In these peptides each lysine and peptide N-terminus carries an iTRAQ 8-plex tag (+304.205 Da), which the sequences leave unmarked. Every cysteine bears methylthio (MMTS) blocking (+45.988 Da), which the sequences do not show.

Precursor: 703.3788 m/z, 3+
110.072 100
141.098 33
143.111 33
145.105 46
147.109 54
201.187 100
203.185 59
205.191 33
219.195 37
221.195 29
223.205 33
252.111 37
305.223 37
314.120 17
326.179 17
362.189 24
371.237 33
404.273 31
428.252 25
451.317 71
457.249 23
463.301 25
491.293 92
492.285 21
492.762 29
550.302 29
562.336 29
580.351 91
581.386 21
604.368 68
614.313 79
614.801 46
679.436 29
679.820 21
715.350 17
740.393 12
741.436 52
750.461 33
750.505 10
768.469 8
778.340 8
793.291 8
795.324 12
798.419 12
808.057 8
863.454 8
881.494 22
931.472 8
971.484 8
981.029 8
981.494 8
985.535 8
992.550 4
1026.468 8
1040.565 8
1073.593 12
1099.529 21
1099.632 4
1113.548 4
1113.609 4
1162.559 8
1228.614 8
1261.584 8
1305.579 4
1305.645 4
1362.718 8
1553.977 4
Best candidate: WLHNEDQMAVEK
Est. probability: 0.90
Lower-ranked matches: none found
Modified residues: only the fixed ones | Precursor mass error: +7.8 ppm | Explained intensity: 41% | Backbone bonds with an ion: 10 of 11 | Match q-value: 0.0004 | Taxon: Homo sapiens | Observed mass: 2107.115 Da
Explained peaks:
  110.072 immonium H
  451.317 y(1)
  463.301 a(1)
  491.293 b(1)
  492.762 b(5)++
  580.351 y(2)
  604.368 b(2)
  614.313 b(7)++
  679.436 y(3)
  679.820 b(8)++
  715.350 b(9)++
  741.436 b(3)
  750.461 y(4)
  881.494 y(5)
  992.550 y(6)-NH3
  1099.529 b(6)

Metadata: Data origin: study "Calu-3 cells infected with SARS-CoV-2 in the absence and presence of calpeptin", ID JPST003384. The sample was obtained from Homo sapiens. Experimental condition: strain: Calu-3; material: cells. For digestion, trypsin was used. Spectra from TripleTOF 5600.